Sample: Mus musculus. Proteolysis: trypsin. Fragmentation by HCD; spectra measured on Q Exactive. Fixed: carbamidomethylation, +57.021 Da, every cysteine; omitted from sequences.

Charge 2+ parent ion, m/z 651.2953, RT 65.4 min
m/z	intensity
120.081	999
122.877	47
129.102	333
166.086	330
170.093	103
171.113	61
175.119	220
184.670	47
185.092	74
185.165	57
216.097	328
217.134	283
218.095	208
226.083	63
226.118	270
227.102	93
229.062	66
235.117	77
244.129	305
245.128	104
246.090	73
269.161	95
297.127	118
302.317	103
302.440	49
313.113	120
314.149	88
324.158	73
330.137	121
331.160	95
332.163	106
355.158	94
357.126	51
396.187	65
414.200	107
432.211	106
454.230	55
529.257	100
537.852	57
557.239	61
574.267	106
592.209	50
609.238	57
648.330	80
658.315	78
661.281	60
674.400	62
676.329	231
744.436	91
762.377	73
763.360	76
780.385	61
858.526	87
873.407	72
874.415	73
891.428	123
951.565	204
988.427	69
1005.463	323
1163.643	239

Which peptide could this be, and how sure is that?
KDTSPFSQNMF
Confidence: 0.99
Alternative assignments: none in contention

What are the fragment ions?
120.081 immonium F, 166.086 y(1), 216.097 internal SQ, 1005.463 b(9), 244.129 b(2), 217.134 internal PF-28, 226.118 b(2)-18, 676.329 b(6), 218.095 internal NM-28, 891.428 b(8), 297.127 y(2), 414.200 b(4)-18, 432.211 b(4), 245.128 internal PF, 529.257 b(5), 227.102 b(2)-17, 648.330 a(6), 658.315 b(6)-18, 763.360 b(7), 185.092 internal SP, 246.090 internal NM, 874.415 b(8)-18 isotope, 873.407 b(8)-18, 988.427 b(9)-17, 609.238 y(5)-17

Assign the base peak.
That peak, m/z 120.081, is immonium F: the immonium ion of phenylalanine.